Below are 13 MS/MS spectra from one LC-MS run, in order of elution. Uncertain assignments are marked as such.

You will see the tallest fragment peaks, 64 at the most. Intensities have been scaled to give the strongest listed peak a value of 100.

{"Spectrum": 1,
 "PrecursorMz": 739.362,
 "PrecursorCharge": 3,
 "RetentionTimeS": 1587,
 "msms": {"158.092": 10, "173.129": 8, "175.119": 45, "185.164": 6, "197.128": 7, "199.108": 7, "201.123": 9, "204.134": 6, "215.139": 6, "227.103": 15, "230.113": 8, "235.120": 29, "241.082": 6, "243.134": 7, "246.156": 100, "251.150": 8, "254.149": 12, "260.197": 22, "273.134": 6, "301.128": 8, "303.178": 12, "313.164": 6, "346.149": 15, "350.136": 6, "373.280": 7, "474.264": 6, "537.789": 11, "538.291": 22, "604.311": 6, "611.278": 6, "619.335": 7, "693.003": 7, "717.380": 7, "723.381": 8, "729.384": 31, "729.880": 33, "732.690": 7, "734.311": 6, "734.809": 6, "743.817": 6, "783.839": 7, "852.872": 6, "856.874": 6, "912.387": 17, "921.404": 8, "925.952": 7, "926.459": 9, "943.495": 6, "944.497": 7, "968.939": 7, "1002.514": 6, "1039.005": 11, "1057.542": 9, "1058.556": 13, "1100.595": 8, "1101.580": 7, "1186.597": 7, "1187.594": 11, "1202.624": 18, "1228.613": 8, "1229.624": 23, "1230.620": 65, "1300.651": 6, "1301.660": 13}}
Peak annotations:
mz,ion
260.197,y2
373.280,y3
925.952,y14^2
1039.005,y16^2
693.003,y16^3
235.120,b2
912.387,b7
856.874,b13^2
921.404,b14^2
346.149,b3-H2O
734.311,b11-H2O^2
734.809,b11-NH3^2
783.839,b12-H2O^2
968.939,b15-H2O^2
732.690,precursor-H2O^3
926.459,y14^2 13C
Candidate: HPEYQEQC[Carbamidomethyl]RQEVQELLK with an M+2 precursor 0.85
Modified residues: carbamidomethylation on C8
Molecular formula: C94H148N28O32S
Protein: Cytochrome P450 4F11 (CYP4F11, Q9HBI6)
Protein positions: 347-363

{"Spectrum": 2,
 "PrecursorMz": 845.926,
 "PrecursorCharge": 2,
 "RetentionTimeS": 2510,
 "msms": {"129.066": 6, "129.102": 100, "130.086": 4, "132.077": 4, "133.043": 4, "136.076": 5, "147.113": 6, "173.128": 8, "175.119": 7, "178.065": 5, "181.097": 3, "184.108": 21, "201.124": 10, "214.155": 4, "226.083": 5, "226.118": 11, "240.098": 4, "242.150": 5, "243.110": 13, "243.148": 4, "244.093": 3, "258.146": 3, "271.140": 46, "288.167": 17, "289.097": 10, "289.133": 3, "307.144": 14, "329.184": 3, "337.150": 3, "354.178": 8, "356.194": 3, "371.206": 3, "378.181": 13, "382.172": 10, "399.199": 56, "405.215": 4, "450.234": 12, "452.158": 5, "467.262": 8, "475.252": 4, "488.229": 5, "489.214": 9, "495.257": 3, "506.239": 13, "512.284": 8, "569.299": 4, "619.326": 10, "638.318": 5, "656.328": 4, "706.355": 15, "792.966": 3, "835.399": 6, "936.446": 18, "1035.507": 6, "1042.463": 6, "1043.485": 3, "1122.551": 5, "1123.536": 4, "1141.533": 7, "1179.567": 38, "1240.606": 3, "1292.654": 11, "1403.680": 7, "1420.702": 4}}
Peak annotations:
mz,ion
147.113,y1
307.144,y2
378.181,y3
506.239,y4
619.326,y5
706.355,y6
835.399,y7
936.446,y8
1035.507,y9
1122.551,y10
1179.567,y11
1292.654,y12
1420.702,y13
271.140,b2
399.199,b3
512.284,b4
569.299,b5
130.086,y1-NH3
289.133,y2-H2O
488.229,y4-H2O
489.214,y4-NH3
1403.680,y13-NH3
382.172,b3-NH3
495.257,b4-NH3
129.102,a1
243.148,a2
371.206,a3
173.128,internal VT-CO
201.124,internal VT
214.155,internal QI-CO
242.150,internal QI
243.110,internal NQ
258.146,internal IGS
329.184,internal SLQ
356.194,internal NQI
133.043,imm C(cam)
Candidate: [Carbamidomethyl]-VNQIGSVTESLQAC[Carbamidomethyl]K 0.55; else [Carbamidomethyl]-VNQIGSVTESIQAC[Carbamidomethyl]K 0.15

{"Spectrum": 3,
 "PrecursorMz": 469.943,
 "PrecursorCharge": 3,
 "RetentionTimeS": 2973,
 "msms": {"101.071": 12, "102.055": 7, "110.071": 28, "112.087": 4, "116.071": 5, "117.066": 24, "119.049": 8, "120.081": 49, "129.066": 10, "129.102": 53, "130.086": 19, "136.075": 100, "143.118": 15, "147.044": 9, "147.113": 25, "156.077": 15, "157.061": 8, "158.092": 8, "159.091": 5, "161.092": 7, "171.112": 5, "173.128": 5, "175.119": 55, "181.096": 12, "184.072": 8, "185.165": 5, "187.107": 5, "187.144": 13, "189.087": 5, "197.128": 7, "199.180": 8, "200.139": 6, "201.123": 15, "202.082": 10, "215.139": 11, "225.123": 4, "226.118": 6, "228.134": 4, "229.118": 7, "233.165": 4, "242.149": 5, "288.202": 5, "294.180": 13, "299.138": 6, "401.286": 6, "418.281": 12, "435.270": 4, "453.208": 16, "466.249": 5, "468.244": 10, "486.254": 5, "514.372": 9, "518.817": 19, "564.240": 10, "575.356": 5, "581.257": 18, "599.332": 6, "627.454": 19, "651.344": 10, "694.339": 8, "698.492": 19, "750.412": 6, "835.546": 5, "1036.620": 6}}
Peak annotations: no assignments
Candidate: no peptide assigned

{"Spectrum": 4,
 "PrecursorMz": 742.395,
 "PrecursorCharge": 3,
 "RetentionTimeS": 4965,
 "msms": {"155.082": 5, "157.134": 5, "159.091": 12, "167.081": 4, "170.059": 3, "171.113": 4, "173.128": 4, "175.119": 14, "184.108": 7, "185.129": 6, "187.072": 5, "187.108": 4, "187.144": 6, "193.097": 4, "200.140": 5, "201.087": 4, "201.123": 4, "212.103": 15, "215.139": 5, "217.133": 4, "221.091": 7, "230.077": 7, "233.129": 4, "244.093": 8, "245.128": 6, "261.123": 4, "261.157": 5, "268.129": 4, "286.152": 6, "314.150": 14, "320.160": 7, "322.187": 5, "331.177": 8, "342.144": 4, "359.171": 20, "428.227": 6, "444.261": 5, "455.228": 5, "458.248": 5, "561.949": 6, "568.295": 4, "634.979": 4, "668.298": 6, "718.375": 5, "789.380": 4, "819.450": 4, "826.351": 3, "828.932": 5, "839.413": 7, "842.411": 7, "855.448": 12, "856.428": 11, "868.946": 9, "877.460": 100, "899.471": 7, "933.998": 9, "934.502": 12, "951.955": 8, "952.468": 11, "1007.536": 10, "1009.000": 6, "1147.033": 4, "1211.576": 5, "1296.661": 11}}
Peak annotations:
mz,ion
175.119,y1
855.448,y8
428.227,y8^2
1296.661,y13
828.932,y16^2
877.460,y17^2
933.998,y18^2
1007.536,y19^2
212.103,b2
359.171,b3
455.228,y9-NH3^2
718.375,y14-NH3^2
868.946,y17-NH3^2
184.108,a2
331.177,a3
155.082,internal PG
187.108,internal VS
217.133,internal PF-CO
245.128,internal PF
286.152,internal WV
458.248,internal PGFR
159.091,imm W
934.502,y18^2 13C
Candidate: [Carbamidomethyl]-GPFLPGFRPVSSAPGPGWVSR 0.30

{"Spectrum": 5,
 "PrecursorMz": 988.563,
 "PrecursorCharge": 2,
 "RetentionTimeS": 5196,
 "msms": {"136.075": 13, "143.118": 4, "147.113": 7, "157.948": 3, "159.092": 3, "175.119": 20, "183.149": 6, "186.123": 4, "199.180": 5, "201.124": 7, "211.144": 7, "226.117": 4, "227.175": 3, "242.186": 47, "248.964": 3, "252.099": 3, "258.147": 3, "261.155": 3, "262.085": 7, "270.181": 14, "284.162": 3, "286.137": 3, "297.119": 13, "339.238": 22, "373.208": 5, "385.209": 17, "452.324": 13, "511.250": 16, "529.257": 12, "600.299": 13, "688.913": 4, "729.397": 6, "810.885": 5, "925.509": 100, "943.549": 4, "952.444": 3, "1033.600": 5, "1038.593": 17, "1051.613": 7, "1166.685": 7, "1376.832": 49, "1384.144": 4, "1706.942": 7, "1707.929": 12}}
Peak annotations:
mz,ion
175.119,y1
925.509,y9
1038.593,y10
1166.685,y11
1376.832,y13
688.913,y13^2
1706.942,y17
270.181,b2
385.209,b3
529.257,b5
600.299,b6
1051.613,b10
511.250,b5-H2O
1033.600,b10-H2O
242.186,a2
183.149,internal PI-CO
211.144,internal PI
226.117,internal GAP
339.238,internal PIK
452.324,internal PIKI
Candidate: [Carbamidomethyl]-VLDSGAPIKIPVGPETLGR 0.70

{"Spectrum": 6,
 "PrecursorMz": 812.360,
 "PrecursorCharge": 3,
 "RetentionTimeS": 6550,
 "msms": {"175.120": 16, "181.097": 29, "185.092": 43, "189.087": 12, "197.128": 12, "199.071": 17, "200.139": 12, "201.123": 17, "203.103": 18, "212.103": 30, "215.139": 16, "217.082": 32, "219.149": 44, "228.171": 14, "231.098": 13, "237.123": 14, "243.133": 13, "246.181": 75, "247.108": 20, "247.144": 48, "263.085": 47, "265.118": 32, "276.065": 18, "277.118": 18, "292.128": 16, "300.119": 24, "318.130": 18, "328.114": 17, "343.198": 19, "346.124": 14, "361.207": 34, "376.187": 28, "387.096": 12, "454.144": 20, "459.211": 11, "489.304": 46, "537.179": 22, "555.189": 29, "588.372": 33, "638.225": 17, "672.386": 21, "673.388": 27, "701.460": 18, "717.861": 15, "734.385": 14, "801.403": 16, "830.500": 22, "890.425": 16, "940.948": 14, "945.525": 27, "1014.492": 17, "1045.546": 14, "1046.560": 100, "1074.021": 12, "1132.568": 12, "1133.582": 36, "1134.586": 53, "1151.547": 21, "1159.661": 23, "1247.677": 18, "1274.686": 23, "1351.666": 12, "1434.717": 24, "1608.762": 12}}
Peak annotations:
mz,ion
246.181,y2
361.207,y3
489.304,y4
588.372,y5
701.460,y6
830.500,y7
945.525,y8
1159.661,y10
1274.686,y11
1434.717,y12
717.861,y12^2
890.425,y15^2
940.948,y16^2
454.144,b3
555.189,b4
228.171,y2-H2O
343.198,y3-H2O
537.179,b4-H2O
638.225,b5-H2O
263.085,a2
185.092,internal TT-H2O
189.087,internal TD-CO
197.128,internal LT-H2O
199.071,internal TD-H2O
203.103,internal TT
215.139,internal LT
217.082,internal TD
231.098,internal TE
237.123,internal YT-CO
243.133,internal EI
247.108,internal YT-H2O
265.118,internal YT
276.065,internal C[Carbamidomethyl]D
300.119,internal TTD-H2O
318.130,internal TTD
328.114,internal DTE-H2O
346.124,internal DTE
459.211,internal LTDE
Candidate: C[Pyro-carbamidomethyl]FYTTDTEC[Carbamidomethyl]DLTDEIVKDVK 0.70

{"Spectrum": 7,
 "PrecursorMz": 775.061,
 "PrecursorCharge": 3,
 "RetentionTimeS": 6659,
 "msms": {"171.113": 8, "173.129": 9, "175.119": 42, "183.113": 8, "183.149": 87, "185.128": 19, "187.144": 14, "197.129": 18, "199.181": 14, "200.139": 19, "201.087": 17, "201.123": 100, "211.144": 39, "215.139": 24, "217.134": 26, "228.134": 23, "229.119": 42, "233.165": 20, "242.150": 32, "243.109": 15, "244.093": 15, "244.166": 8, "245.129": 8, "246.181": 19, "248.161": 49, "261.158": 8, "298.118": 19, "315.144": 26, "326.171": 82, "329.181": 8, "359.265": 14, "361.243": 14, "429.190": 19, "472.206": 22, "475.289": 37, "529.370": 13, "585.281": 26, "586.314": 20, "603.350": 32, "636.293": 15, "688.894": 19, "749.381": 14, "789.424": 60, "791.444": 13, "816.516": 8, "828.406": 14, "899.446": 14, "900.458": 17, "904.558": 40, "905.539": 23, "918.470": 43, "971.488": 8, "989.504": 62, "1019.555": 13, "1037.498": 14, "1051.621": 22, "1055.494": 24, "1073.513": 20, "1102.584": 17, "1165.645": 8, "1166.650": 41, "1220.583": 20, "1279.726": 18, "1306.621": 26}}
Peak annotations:
mz,ion
248.161,y2
361.243,y3
475.289,y4
603.350,y5
789.424,y6
918.470,y7
989.504,y8
1102.584,y9
229.119,b2
472.206,b4
585.281,b5
828.406,b7
899.446,b8
1073.513,b10
1220.583,b11
586.314,y5-NH3
900.458,y7-H2O
971.488,y8-H2O
1055.494,b10-H2O
201.123,a2
185.128,internal LA
187.144,internal IT-CO
197.129,internal IT-H2O
200.139,internal NL-CO
201.087,internal AE
215.139,internal IT
228.134,internal NL
233.165,internal FL-CO
243.109,internal QN
244.093,internal EN
261.158,internal FL
315.144,internal WQ
329.181,internal NIT
429.190,internal WQN
Candidate: DIENLKDASSFLAEWQNITK with an M+1 precursor 0.99
Modified residues: none
Molecular formula: C103H160N26O35
Protein: Amino acid transporter heavy chain SLC3A2 (SLC3A2, P08195)
Protein positions: 349-368

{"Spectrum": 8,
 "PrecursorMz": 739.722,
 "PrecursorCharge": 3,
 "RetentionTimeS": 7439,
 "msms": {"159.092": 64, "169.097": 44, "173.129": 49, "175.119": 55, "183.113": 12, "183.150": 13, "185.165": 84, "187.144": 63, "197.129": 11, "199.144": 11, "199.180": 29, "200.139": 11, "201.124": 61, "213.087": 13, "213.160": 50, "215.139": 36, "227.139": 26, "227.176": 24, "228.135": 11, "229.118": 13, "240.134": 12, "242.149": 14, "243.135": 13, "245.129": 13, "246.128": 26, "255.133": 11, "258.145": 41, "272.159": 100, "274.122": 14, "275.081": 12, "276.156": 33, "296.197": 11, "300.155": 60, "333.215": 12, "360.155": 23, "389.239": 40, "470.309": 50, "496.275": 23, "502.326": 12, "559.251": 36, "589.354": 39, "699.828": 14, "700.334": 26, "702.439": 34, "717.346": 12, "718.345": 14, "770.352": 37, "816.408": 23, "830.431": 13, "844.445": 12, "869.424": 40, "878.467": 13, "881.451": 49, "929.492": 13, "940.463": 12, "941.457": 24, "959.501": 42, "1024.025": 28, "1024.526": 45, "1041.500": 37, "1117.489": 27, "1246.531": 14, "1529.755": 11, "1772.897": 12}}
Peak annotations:
mz,ion
276.156,y2
389.239,y3
502.326,y4
589.354,y5
702.439,y6
844.445,y14^2
959.501,y16^2
1024.025,y17^2
300.155,b2
258.145,y2-H2O
272.159,a2
1024.526,y17^2 13C
Candidate: [Carbamidomethyl]-IETELRDIC[Carbamidomethyl]NDVLSLLEK 0.35

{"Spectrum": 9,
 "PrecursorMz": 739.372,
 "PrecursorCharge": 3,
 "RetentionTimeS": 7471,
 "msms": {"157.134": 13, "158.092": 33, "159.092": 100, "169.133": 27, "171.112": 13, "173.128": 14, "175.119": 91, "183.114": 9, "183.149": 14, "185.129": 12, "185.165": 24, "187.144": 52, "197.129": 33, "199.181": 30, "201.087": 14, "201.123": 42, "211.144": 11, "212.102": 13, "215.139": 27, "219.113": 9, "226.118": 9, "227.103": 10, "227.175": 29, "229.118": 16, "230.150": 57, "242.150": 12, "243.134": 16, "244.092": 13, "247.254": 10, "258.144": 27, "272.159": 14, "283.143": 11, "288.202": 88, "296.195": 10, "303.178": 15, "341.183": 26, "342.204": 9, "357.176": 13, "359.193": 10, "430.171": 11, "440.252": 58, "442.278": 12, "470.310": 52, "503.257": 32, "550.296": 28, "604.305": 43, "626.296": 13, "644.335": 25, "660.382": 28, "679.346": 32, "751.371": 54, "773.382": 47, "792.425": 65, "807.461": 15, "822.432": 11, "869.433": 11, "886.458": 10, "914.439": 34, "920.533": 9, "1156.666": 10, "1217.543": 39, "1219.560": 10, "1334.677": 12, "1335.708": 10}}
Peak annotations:
mz,ion
175.119,y1
303.178,y2
503.257,y4
604.305,y5
751.371,y6
914.439,y7
1217.543,y10
258.144,b2
359.193,b3
644.335,b5
773.382,b6
886.458,b7
158.092,y1-NH3
341.183,b3-H2O
440.252,b4-H2O
230.150,a2
173.128,internal VT-CO
183.114,internal VT-H2O
199.181,internal LI-CO
201.087,internal AE
201.123,internal VT
215.139,internal EL-CO
227.175,internal LI
243.134,internal EL
159.092,imm W
Candidate: [Carbamidomethyl]-TVTVWELISSEYFTAEQR 0.50

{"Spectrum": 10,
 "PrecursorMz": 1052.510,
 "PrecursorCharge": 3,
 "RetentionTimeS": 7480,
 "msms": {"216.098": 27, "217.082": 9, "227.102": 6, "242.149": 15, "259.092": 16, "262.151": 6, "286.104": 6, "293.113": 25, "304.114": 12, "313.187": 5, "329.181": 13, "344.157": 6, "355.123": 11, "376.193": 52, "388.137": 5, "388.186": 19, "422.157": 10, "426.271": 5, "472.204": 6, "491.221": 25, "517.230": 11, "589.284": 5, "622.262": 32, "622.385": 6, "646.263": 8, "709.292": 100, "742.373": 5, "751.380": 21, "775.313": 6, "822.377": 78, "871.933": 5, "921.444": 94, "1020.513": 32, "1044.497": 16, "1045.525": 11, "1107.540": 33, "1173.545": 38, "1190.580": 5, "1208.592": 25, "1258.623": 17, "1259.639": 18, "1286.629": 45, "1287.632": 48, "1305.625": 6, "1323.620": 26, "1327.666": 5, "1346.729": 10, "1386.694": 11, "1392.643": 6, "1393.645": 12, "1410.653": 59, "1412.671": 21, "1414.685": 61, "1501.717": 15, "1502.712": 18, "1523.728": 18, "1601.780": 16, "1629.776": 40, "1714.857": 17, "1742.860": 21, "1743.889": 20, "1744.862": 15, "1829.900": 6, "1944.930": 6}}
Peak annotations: no assignments
Candidate: unidentified

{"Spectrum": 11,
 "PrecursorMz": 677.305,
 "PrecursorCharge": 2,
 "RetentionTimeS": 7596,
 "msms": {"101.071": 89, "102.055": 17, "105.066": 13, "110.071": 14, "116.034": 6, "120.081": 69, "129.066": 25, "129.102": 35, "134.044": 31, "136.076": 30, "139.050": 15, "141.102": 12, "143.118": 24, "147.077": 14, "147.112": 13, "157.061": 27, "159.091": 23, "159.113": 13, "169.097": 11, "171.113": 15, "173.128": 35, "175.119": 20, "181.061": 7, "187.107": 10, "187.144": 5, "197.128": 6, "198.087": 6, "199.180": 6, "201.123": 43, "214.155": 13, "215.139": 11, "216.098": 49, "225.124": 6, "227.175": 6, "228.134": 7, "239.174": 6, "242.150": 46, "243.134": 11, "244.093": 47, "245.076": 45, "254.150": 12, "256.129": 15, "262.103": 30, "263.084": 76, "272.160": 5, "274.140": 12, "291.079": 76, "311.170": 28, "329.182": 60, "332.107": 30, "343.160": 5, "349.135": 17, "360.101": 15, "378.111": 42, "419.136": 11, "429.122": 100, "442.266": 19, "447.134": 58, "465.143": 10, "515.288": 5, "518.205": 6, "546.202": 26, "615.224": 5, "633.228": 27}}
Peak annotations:
mz,ion
134.044,y1
262.103,y2
349.135,y3
291.079,b2
378.111,b3
465.143,b4
116.034,y1-H2O
244.093,y2-H2O
245.076,y2-NH3
332.107,y3-NH3
360.101,b3-H2O
447.134,b4-H2O
546.202,b5-H2O
633.228,b6-H2O
263.084,a2
256.129,internal SSV-H2O
274.140,internal SSV
311.170,internal SLQ-H2O
329.182,internal SLQ
442.266,internal SLQL
101.071,imm Q
120.081,imm F
Candidate: C[Pyro-carbamidomethyl]FSSVSLQLSQD 0.75

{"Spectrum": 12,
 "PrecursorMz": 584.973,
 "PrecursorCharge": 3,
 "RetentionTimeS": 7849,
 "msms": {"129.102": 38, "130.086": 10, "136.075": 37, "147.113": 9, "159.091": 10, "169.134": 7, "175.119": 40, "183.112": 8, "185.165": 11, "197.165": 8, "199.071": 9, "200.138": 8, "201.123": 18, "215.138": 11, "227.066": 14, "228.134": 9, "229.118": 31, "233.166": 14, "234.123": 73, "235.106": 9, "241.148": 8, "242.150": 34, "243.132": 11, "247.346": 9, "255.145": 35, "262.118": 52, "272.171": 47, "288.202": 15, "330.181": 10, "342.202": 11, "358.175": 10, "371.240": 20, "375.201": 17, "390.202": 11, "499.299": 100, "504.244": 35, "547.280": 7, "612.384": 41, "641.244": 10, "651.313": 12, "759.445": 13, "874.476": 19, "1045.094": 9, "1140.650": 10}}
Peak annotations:
mz,ion
175.119,y1
272.171,y2
371.240,y3
499.299,y4
612.384,y5
759.445,y6
874.476,y7
262.118,b2
375.201,b3
504.244,b4
651.313,b5
255.145,y2-NH3
234.123,a2
200.138,internal QV-CO
201.123,internal VE-CO
215.138,internal LE-CO
228.134,internal QV
229.118,internal VE
242.150,internal IQ
243.132,internal LE
390.202,internal FLE
Candidate: [Carbamidomethyl]-GFLEFVEDFIQVPR 0.75

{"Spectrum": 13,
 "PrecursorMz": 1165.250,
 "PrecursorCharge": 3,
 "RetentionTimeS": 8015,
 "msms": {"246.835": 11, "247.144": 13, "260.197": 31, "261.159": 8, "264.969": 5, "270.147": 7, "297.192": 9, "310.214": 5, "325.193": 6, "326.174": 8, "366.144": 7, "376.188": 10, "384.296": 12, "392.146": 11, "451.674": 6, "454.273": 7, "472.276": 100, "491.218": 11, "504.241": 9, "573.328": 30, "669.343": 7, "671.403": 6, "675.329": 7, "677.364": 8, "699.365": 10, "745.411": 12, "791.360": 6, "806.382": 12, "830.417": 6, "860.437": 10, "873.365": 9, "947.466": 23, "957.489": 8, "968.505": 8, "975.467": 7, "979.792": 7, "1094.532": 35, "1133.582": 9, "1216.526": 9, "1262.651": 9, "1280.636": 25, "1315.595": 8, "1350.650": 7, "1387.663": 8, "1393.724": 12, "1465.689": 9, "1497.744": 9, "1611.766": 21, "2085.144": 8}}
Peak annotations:
mz,ion
260.197,y2
472.276,y4
573.328,y5
745.411,y7
860.437,y8
947.466,y9
1094.532,y10
1280.636,y12
1393.724,y13
247.144,b2
1133.582,b11
1611.766,b15
806.382,b15^2
504.241,b5-H2O
1350.650,b13-NH3
261.159,internal FL
270.147,internal ATP
297.192,internal PAK
326.174,internal PDI
376.188,internal DFL
392.146,internal FED
Candidate: VFSTSPAKDSLSFEDFLDLLSVFSDTATPDIK with an M+1 precursor 0.90
Modified residues: none
Molecular formula: C159H242N34O54
Protein: Calcium and integrin-binding protein 1 (CIB1, Q99828)
Protein positions: 76-107

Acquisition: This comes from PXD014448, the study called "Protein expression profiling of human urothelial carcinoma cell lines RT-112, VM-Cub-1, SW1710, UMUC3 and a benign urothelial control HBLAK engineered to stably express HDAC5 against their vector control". Species: Homo sapiens. Experimental condition: strain: VM-CUB-1; material: cultured cells; genotype: empty vector control; health: urothelial carcinoma; medium: DMEM GlutaMAX with 10% fetal calf serum. Enzyme: trypsin. Fragmentation: HCD; instrument: Q Exactive.